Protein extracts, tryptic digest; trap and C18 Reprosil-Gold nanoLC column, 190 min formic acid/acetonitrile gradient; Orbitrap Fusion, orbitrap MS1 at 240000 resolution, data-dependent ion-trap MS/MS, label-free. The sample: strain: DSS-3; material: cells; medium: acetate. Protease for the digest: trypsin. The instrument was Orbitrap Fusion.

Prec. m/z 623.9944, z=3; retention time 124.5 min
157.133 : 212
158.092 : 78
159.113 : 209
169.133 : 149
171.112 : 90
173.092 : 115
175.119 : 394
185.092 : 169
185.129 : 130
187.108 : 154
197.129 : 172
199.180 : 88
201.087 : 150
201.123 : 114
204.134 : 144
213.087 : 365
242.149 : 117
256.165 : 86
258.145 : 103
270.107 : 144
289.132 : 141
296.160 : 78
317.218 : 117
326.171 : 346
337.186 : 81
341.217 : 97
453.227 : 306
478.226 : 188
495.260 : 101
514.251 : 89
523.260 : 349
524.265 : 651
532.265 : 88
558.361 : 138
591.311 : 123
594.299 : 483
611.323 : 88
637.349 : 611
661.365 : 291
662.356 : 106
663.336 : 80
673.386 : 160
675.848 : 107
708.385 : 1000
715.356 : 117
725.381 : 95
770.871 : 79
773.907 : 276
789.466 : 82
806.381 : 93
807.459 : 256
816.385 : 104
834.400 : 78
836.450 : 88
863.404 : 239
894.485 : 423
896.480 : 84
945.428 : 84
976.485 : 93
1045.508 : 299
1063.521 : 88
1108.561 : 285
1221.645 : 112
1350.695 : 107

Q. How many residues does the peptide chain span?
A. 19 residues long.

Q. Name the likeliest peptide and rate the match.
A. GTGHGIAPDGLSVALAFMR - very high

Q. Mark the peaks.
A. y1+ 175.119, y3+ 453.227, y4+ 524.265, y5+ 637.349, y6+ 708.385, y7+ 807.459, y8+ 894.485, b6+ 523.260, b7+ 594.299, b9+ 806.381, b10+ 863.404, b11+ 976.485, b12+ 1063.521, b12++ 532.265, y1-NH3+ 158.092, y2-NH3+ 289.132, b12-H2O+ 1045.508, b17-H2O++ 773.907, IA-CO internal 157.133, SV-CO internal 159.113, GI internal 171.112, IA internal 185.129, SV internal 187.108, LS internal 201.123, GIA internal 242.149, ALA internal 256.165, GLS internal 258.145, PDG internal 270.107
Likely interfering peptide: DPLPVEIGMMKPFLER, charge 3, m/z 624.66; its peaks: b2+ 213.087, b3+ 326.171, y5+ 661.365, y6+ 789.466, y9+ 1108.561, y10+ 1221.645, y11+ 1350.695